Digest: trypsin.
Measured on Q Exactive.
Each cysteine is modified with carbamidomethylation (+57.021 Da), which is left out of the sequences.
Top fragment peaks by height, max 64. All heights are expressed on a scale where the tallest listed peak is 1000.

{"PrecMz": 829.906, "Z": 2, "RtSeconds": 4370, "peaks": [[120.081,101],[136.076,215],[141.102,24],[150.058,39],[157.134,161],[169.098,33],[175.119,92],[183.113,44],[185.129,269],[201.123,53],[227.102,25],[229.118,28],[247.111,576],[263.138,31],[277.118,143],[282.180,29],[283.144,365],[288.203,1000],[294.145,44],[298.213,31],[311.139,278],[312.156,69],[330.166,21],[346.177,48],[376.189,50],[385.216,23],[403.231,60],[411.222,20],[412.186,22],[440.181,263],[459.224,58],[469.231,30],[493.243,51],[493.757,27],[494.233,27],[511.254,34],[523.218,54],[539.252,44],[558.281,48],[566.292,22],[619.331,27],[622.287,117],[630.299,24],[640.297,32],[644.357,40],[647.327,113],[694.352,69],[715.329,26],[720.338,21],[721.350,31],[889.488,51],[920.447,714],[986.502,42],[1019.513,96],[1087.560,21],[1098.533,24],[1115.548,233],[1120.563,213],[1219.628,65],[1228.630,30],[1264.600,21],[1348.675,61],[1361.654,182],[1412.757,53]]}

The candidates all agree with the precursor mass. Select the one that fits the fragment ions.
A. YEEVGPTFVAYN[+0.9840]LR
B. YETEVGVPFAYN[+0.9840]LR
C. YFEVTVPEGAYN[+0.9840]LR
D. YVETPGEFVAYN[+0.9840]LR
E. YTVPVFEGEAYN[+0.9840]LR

The answer is YFEVTVPEGAYN[+0.9840]LR, option C.

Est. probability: 0.99
Fragment annotation:
175.119: y1+
288.203: y2+
403.231: y3+
566.292: y4+
694.352: y6+
920.447: y8+
1019.513: y9+
1120.563: y10+
1219.628: y11+
1348.675: y12+
311.139: b2+
440.181: b3+
539.252: b4+
640.297: b5+
622.287: b5-H2O+
721.350: b6-H2O+
283.144: a2+
412.186: a3+
511.254: a4+
183.113: int VT-H2O
201.123: int VT
227.102: int PE
229.118: int EV
277.118: int FE
312.156: int EVT-H2O
330.166: int EVT
376.189: int FEV
120.081: immonium F
136.076: immonium Y